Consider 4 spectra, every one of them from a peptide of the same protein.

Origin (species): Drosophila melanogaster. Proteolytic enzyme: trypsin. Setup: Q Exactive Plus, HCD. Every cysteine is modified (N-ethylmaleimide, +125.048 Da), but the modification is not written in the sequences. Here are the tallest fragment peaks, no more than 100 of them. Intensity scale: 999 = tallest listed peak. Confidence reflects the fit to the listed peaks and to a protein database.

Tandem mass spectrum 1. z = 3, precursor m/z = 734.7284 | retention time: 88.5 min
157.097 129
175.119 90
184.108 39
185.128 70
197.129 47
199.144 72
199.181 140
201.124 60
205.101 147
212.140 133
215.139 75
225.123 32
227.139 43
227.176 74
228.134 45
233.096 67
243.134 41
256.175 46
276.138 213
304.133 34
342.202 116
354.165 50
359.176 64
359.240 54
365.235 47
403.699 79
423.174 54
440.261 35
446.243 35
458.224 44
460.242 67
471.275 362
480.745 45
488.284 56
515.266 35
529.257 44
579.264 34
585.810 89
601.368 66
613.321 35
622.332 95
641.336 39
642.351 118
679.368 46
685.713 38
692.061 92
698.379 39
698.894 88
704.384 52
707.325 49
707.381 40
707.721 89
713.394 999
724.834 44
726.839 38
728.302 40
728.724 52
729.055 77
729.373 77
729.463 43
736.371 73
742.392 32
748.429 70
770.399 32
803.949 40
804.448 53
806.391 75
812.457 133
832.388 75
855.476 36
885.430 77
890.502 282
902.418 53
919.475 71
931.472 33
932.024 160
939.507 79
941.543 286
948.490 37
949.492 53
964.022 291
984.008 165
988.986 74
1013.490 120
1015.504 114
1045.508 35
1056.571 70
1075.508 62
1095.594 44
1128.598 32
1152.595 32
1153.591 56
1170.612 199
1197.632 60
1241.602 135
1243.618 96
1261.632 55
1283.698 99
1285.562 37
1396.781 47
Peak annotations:
m/z 175.119: y1 +R
m/z 359.240: y3 +AI
m/z 488.284: y4 +E
m/z 601.368: y5 +L
m/z 729.463: y6 +K
m/z 365.235: y6++
m/z 941.543: y8 +PD
m/z 471.275: y8++
m/z 1056.571: y9 +D
m/z 1170.612: y10 +N
m/z 585.810: y10++
m/z 1283.698: y11 +I
m/z 642.351: y11++
m/z 1396.781: y12 +L
m/z 698.894: y12++
m/z 748.429: y13++ +V
m/z 812.457: y14++ +Q
m/z 890.502: y16++ +GV
m/z 964.022: y17++ +M(ox)
m/z 685.713: y18+++ +K
m/z 276.138: b2 +M(ox)K
m/z 423.174: b3 +M(ox)
m/z 579.264: b5 +GV
m/z 707.325: b6 +Q
m/z 354.165: b6++
m/z 806.391: b7 +V
m/z 403.699: b7++
m/z 919.475: b8 +L
m/z 460.242: b8++
m/z 1261.632: b11 +IND
m/z 1152.595: y10-H2O
m/z 1153.591: y10-NH3
m/z 803.949: y14-NH3++
m/z 932.024: y17-CH4SO++
m/z 212.140: b2-CH4SO
m/z 359.176: b3-CH4SO
m/z 515.266: b5-CH4SO
m/z 742.392: b7-CH4SO
m/z 855.476: b8-CH4SO
m/z 1128.598: b10-H2O
m/z 1197.632: b11-CH4SO
m/z 1243.618: b11-H2O
m/z 713.394: parent-CH4SO+++
m/z 728.724: parent-H2O+++
m/z 729.055: parent-NH3+++
m/z 157.097: int. GV
m/z 185.128: int. AI
m/z 199.181: int. LI-CO
m/z 215.139: int. LE-CO
m/z 225.123: int. LE-H2O
m/z 227.176: int. LI
m/z 228.134: int. VQ
m/z 243.134: int. LE
m/z 304.133: int. M(ox)GV
m/z 804.448: y14-NH3++ iso1
Best match: M(ox)KM(ox)GVQVLINDPDKLEAIR (prob. 0.99)

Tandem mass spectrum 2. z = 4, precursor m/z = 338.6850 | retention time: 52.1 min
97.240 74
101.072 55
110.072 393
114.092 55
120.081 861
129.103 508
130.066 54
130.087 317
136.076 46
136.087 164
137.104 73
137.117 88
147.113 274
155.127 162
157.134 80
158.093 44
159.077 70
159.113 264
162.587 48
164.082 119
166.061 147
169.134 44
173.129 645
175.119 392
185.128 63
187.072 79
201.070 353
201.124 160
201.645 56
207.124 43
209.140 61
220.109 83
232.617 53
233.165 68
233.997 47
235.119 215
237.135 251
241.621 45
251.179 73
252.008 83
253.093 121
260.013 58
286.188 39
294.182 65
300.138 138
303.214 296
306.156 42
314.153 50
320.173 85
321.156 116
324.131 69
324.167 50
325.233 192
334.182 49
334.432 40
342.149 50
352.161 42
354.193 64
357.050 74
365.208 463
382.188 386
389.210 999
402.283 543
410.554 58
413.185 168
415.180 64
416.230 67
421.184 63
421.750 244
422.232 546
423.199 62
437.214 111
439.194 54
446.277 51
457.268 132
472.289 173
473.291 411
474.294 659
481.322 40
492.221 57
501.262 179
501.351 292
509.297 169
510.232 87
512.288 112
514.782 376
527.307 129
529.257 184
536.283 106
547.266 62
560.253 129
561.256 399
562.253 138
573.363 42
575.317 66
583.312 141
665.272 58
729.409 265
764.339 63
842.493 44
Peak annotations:
m/z 175.119: y1 +R
m/z 303.214: y2 +K
m/z 402.283: y3 +V
m/z 201.645: y3++
m/z 501.351: y4 +V
m/z 251.179: y4++
m/z 729.409: y5 +C
m/z 365.208: y5++
m/z 842.493: y6 +L
m/z 421.750: y6++
m/z 457.268: y7++ +A
m/z 514.782: y8++ +D
m/z 583.312: y9++ +H
m/z 389.210: y9+++
m/z 422.232: y10+++ +V
m/z 324.167: b3 +SVH
m/z 162.587: b3++
m/z 439.194: b4 +D
m/z 510.232: b5 +A
m/z 158.093: y1-NH3
m/z 286.188: y2-NH3
m/z 306.156: b3-H2O
m/z 421.184: b4-H2O
m/z 492.221: b5-H2O
m/z 159.113: a2
m/z 334.182: parent-H2O++++
m/z 334.432: parent-NH3++++
m/z 324.131: int. HDA
m/z 352.161: int. VHD
m/z 413.185: int. ALC
m/z 423.199: int. VHDA
m/z 437.214: int. HDAL
m/z 110.072: imm(H)
Best match: SVHDALCVVKR (prob. 0.99)

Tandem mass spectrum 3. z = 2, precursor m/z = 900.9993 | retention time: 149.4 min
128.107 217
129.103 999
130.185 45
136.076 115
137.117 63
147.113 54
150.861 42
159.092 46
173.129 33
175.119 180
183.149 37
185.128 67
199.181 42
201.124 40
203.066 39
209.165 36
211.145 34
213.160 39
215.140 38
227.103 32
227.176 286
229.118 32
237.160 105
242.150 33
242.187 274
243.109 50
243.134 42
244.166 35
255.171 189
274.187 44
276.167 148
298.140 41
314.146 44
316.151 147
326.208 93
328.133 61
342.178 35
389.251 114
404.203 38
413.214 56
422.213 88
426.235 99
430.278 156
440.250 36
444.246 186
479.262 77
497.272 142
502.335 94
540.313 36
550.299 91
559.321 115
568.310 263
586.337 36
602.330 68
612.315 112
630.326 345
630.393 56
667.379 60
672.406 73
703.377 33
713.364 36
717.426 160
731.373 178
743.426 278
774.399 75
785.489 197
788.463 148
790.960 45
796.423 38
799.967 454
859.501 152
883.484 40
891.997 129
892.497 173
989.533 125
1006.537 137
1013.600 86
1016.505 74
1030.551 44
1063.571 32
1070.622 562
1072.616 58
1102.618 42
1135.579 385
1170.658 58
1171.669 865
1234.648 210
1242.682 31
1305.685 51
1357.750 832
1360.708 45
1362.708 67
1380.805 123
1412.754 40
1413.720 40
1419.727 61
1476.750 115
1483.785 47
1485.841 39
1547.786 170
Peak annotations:
m/z 175.119: y1 +R
m/z 274.187: y2 +V
m/z 430.278: y4 +GV
m/z 559.321: y5 +E
m/z 672.406: y6 +I
m/z 785.489: y7 +L
m/z 1013.600: y9 +LD
m/z 1070.622: y10 +G
m/z 1171.669: y11 +T
m/z 586.337: y11++
m/z 1357.750: y12 +W
m/z 1485.841: y13 +K
m/z 743.426: y13++
m/z 799.967: y14++ +L
m/z 203.066: b2 +SD
m/z 316.151: b3 +L
m/z 444.246: b4 +K
m/z 630.326: b5 +W
m/z 731.373: b6 +T
m/z 1016.505: b9 +GLD
m/z 1242.682: b11 +LI
m/z 790.960: y14-H2O++
m/z 298.140: b3-H2O
m/z 426.235: b4-H2O
m/z 612.315: b5-H2O
m/z 713.364: b6-H2O
m/z 602.330: a5
m/z 703.377: a6
m/z 891.997: parent-H2O++
m/z 199.181: int. LI-CO
m/z 201.124: int. DL-CO
m/z 215.140: int. IE-CO
m/z 227.176: int. LI
m/z 229.118: int. DL
m/z 242.187: int. LK
m/z 243.134: int. IE
m/z 159.092: imm(W)
m/z 892.497: parent-H2O++ iso1
Best match: SDLKWTGLDLIEGVVR (prob. 0.99)

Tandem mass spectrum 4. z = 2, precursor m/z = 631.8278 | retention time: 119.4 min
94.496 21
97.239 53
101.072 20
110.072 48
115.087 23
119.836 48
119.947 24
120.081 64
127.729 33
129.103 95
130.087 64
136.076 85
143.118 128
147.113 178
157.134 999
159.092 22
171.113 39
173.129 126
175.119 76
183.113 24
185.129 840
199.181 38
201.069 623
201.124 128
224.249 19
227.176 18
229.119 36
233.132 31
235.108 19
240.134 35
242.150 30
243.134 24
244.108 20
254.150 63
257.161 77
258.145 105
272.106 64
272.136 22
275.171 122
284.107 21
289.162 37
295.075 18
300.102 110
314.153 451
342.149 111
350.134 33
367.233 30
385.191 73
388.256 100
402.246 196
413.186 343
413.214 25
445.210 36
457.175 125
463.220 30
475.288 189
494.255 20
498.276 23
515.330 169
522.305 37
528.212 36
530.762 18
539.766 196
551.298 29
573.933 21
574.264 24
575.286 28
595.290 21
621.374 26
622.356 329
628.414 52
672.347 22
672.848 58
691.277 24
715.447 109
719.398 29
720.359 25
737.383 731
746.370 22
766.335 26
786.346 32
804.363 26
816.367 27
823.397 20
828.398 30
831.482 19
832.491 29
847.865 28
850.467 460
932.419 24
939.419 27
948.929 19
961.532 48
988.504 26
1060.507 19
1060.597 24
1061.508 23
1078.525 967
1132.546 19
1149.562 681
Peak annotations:
m/z 147.113: y1 +K
m/z 275.171: y2 +Q
m/z 388.256: y3 +L
m/z 475.288: y4 +S
m/z 622.356: y5 +F
m/z 737.383: y6 +D
m/z 850.467: y7 +L
m/z 1078.525: y8 +C
m/z 539.766: y8++
m/z 1149.562: y9 +A
m/z 575.286: y9++
m/z 185.129: b2 +IA
m/z 413.186: b3 +C
m/z 129.103: y1-H2O
m/z 130.087: y1-NH3
m/z 257.161: y2-H2O
m/z 258.145: y2-NH3
m/z 720.359: y6-NH3
m/z 1060.507: y8-H2O
m/z 1061.508: y8-NH3
m/z 530.762: y8-H2O++
m/z 1132.546: y9-NH3
m/z 157.134: a2
m/z 385.191: a3
m/z 173.129: int. SL-CO
m/z 183.113: int. SL-H2O
m/z 201.124: int. SL
m/z 229.119: int. LD
m/z 235.108: int. FS
m/z 242.150: int. LQ
m/z 272.106: int. AC-CO
m/z 300.102: int. AC
m/z 314.153: int. CL-CO
m/z 342.149: int. CL
m/z 350.134: int. DFS
m/z 457.175: int. CLD
m/z 463.220: int. LDFS
m/z 528.212: int. ACLD
m/z 101.072: imm(Q)
m/z 120.081: imm(F)
Best match: IACLDFSLQK (prob. 0.99)

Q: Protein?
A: T-complex protein 1 subunit alpha (CCT1, P12613).

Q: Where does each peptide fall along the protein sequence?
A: IACLDFSLQK (237-246), MKMGVQVLINDPDKLEAIR (249-267), SVHDALCVVKR (394-404), SDLKWTGLDLIEGVVR (484-499).

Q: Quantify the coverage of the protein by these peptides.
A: Coverage by residue: 56 of 557 (10%).